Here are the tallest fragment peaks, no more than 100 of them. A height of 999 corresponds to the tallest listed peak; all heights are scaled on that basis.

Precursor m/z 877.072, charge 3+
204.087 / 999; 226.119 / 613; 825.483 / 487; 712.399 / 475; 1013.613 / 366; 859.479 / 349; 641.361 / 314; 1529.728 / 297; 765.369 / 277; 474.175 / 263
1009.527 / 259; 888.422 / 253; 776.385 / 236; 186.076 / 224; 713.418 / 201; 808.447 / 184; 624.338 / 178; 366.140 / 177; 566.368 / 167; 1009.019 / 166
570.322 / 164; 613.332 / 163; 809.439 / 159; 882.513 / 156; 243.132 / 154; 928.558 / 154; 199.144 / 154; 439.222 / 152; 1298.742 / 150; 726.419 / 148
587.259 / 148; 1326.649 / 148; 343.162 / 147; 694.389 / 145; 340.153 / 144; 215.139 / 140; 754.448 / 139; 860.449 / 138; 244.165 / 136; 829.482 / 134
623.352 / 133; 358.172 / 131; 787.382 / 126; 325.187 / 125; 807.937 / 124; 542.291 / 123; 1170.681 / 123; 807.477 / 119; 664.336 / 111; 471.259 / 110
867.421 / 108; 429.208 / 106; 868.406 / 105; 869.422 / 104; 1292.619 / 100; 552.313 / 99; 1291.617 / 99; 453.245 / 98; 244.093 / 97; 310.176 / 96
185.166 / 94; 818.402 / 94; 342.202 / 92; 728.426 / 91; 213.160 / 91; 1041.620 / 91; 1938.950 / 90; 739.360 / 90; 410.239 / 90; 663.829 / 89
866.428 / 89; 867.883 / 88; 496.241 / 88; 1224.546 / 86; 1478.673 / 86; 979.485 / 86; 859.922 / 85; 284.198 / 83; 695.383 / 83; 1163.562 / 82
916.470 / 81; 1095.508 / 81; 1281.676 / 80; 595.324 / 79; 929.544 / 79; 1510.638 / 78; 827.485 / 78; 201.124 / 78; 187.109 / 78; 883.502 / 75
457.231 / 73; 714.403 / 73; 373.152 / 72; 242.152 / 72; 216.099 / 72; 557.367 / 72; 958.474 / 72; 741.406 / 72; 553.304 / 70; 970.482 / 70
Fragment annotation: none
Likeliest peptide: none found

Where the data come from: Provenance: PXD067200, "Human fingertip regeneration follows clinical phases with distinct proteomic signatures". Sample from Homo sapiens. Proteins were cut into peptides with trypsin. Measurements were performed with Q Exactive HF as the instrument.